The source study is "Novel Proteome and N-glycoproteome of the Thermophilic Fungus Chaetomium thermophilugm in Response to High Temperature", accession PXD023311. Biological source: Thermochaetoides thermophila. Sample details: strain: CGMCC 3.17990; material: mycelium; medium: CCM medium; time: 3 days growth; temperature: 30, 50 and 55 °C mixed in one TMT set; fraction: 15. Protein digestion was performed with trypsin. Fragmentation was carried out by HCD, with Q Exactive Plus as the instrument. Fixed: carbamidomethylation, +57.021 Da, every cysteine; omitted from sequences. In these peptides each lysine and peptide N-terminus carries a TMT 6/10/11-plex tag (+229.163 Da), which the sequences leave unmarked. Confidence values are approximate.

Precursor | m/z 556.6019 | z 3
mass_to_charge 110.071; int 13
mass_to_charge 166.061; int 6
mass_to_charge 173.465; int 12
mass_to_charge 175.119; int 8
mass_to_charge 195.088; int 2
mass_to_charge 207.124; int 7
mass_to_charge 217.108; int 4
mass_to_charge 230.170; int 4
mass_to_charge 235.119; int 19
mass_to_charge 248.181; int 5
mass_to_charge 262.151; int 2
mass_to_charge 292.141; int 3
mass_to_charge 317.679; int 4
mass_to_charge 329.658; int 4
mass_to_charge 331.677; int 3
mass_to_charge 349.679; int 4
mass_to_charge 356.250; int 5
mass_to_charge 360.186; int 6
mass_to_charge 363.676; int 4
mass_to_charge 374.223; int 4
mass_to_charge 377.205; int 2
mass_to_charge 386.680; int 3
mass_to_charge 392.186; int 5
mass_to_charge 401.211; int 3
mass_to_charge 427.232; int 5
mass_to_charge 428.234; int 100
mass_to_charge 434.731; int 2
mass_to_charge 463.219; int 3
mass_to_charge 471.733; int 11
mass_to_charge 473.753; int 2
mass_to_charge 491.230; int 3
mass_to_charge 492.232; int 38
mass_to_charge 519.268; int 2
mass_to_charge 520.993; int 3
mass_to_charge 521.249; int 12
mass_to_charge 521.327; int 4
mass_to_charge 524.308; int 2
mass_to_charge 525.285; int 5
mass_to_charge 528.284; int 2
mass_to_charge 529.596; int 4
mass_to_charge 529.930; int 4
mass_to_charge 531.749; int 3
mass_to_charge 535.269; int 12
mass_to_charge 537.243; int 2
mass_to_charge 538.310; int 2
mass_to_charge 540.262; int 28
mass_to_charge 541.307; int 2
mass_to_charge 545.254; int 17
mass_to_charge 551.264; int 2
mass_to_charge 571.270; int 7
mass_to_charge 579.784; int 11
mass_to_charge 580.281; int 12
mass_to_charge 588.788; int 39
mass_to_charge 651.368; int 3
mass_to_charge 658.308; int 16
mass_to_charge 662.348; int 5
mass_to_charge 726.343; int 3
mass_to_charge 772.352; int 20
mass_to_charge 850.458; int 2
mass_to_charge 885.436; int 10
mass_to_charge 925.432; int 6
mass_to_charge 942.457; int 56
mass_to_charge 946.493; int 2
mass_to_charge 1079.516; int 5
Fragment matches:
* 175.119 = y1 +R
* 262.151 = y2 +S
* 521.249 = y4 +QM
* 658.308 = y5 +H
* 329.658 = y5^2
* 772.352 = y6 +N
* 386.680 = y6^2
* 885.436 = y7 +L
* 942.457 = y8 +G
* 471.733 = y8^2
* 1079.516 = y9 +H
* 540.262 = y9^2
* 588.788 = y10^2 +P
* 377.205 = b1 +M[Oxidation]
* 492.232 = b2 +D
* 726.343 = b4 +PH
* 363.676 = b4^2
* 392.186 = b5^2 +G
* 925.432 = y8-17
* 463.219 = y8-17^2
* 531.749 = y9-17^2
* 579.784 = y10-18^2
* 428.234 = b2-64
* 525.285 = b3-64
* 571.270 = b3-18
* 662.348 = b4-64
* 946.493 = b7-64
* 535.269 = prec-64^3
* 195.088 = int. HG
* 207.124 = int. PH-28
* 235.119 = int. PH
* 292.141 = int. PHG
* 519.268 = int. PHGLN
* 110.071 = imm(H)
* 230.170 = cleaved tag
* 580.281 = y10-18^2 iso1
ID: M[Oxidation]DPHGLNHQMSR
How sure: 0.99
Calculated mass: 1666.7871 Da | Share of listed intensity explained: 81% | Bond coverage: 10 of 11 | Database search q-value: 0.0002 | Protein: DUF8032 domain-containing protein (CTHT_0013980, G0S1L0) | Position in protein: 218-229 | Neutral mass: 1666.784 Da | Residues the ladder does not order: Q9-M10